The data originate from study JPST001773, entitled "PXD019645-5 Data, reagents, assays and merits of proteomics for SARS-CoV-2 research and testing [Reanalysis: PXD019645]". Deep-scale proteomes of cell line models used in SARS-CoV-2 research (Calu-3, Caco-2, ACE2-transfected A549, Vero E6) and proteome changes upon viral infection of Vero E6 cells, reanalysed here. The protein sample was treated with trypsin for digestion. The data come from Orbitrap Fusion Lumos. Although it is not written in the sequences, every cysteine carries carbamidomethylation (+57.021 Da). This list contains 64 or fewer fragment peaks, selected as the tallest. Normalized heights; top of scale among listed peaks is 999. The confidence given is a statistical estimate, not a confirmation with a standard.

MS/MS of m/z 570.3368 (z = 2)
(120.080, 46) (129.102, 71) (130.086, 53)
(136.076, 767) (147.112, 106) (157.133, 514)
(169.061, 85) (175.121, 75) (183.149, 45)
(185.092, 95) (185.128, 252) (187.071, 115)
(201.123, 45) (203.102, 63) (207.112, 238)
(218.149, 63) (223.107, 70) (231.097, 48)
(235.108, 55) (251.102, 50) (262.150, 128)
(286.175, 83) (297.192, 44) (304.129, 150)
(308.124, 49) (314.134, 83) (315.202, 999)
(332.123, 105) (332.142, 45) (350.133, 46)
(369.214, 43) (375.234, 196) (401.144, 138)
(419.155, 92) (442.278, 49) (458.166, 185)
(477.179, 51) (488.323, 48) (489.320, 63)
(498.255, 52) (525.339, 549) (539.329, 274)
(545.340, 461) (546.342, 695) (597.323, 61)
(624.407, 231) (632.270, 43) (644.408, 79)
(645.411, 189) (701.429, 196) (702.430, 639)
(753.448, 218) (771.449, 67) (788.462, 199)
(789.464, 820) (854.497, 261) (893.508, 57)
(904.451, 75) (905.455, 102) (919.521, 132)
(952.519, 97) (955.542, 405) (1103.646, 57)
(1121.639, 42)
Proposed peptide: ALTTEVPIPAK
Certainty: secure
PTMs: none | Elemental formula: C52H90N12O16 | Calculated mass: 1138.6598 Da | Precursor mass error: -0.6 ppm | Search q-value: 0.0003 | Precursor neutral mass: 1138.659 Da
Peak labels: 147.112 y1, 218.149 y2, 315.202 y3, 525.339 y5, 624.407 y6, 753.448 y7, 854.497 y8, 955.542 y9, 185.128 b2, 286.175 b3, 129.102 y1-H2O, 130.086 y1-NH3, 201.123 y2-NH3, 297.192 y3-H2O, 369.214 b4-H2O, 498.255 b5-H2O, 597.323 b6-H2O, 157.133 a2, 314.134 TTE-H2O internal, 332.142 TTE internal